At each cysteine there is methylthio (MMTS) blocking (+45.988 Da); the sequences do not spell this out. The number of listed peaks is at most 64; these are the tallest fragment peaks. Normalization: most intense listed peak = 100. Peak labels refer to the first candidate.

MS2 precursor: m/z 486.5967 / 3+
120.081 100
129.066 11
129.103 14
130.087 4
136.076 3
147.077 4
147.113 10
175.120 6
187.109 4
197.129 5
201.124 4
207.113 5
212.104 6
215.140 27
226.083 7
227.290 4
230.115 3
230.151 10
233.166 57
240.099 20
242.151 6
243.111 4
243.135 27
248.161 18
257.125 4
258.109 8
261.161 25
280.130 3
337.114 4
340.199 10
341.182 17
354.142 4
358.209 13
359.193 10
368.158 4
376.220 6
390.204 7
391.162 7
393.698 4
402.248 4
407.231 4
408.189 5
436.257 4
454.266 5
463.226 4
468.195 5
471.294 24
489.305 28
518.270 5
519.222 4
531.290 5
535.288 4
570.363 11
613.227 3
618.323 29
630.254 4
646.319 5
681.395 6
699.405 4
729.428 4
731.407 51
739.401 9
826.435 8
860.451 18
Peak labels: -
ID: none found
Precursor neutral mass: 1456.768 Da

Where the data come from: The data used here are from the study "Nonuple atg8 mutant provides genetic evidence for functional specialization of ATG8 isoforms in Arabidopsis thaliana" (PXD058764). In terms of species, the sample is from Arabidopsis thaliana. Conditions of this sample: strain: Col-0; material: seedlings, 7-day-old; extract: streptavidin pull-down of biotinylated proteins, on-bead trypsin digest. Digestion enzyme: trypsin. Recorded with HCD fragmentation (instrument: Orbitrap Exploris 480).